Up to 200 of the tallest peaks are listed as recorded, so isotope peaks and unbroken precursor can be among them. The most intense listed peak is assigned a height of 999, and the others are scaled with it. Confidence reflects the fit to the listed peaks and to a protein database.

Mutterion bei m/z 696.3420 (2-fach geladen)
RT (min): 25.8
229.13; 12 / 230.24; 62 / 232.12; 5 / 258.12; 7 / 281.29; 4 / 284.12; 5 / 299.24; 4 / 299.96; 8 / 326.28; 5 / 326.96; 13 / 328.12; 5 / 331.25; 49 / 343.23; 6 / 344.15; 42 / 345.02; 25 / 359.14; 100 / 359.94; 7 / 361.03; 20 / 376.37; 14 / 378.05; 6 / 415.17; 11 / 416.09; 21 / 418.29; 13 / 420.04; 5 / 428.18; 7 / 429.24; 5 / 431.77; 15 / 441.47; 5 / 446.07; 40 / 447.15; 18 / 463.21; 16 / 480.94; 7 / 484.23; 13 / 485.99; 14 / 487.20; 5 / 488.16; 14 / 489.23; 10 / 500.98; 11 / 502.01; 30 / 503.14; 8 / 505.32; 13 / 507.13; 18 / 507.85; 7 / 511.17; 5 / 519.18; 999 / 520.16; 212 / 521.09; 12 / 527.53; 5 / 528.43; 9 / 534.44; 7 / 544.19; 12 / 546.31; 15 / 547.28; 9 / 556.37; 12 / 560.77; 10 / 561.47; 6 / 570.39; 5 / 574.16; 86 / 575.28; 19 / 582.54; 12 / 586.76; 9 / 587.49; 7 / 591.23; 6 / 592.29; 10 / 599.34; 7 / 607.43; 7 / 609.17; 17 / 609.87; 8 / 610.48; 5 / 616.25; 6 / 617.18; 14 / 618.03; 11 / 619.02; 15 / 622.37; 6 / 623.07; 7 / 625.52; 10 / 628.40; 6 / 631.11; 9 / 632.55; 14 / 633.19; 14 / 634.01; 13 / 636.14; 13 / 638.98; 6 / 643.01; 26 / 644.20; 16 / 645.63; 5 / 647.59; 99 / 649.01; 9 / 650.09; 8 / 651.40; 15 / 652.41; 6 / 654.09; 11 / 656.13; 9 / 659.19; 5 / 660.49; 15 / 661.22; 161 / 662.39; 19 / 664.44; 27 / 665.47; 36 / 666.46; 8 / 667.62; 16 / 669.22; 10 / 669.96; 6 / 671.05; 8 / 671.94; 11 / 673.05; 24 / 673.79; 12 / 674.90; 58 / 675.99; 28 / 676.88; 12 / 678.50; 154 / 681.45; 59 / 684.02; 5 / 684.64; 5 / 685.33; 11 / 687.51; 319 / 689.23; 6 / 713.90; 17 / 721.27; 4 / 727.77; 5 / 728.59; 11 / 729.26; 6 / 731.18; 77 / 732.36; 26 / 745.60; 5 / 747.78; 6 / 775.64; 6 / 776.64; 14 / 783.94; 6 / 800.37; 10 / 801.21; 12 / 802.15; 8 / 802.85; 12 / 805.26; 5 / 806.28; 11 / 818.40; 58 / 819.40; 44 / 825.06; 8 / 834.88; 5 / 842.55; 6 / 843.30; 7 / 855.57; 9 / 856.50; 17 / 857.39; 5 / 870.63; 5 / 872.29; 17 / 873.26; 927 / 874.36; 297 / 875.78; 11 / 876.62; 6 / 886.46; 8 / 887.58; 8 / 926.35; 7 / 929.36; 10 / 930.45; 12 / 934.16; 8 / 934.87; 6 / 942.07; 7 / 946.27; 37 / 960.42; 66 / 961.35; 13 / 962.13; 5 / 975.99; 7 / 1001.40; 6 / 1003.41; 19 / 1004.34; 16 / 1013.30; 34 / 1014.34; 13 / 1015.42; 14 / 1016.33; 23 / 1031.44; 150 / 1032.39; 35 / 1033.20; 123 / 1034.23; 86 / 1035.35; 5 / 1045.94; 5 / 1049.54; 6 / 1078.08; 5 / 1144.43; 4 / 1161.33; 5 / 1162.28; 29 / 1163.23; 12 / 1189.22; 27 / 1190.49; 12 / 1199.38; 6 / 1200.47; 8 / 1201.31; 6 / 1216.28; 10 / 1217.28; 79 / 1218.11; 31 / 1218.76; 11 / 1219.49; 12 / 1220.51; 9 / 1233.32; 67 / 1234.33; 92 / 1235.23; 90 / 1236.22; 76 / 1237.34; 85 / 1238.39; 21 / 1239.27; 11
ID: (+229.16)-ESQSPDSAWR
Confidence: 99%
Mods: a TMT 6/10/11-plex tag on the N-terminus; Chemical formula: C56[13C]4H91N16[15N]O21; Precursor mass error: +1.0 ppm; Matched intensity: 63%; Protein's organism: Mus musculus; Measured neutral mass: 1390.669 Da; Stretches of unproven order: P5-D6
Peak annotations:
361.03,y2
519.18,y4
731.18,y6
818.40,y7
946.27,y8
1033.20,y9
359.14,b1
446.07,b2
574.16,b3
661.22,b4
873.26,b6
960.42,b7
1031.44,b8
1217.28,b9
344.15,y2-NH3
502.01,y4-NH3
1016.33,y9-NH3
1013.30,b8-H2O
331.25,a1
687.51,prec-H2O(2+)
503.14,y4-NH3 M+1
520.16,y4 M+1
575.28,b3 M+1
662.39,b4 M+1
732.36,y6 M+1
874.36,b6 M+1
961.35,b7 M+1
1014.34,b8-H2O M+1
1032.39,b8 M+1
1034.23,y9 M+1
1218.11,b9 M+1

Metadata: Species in the dataset: Homo sapiens and Mus musculus. The sample: material: hippocampus; tmt channels: Ubqln2 knockout and wild type littermates mixed; method: TMT10-plex SPS-MS3, Orbitrap Fusion; fraction: 6. The digesting enzyme was trypsin. The peptide ions were fragmented by CID. Fragment tolerance: 0.5 m/z.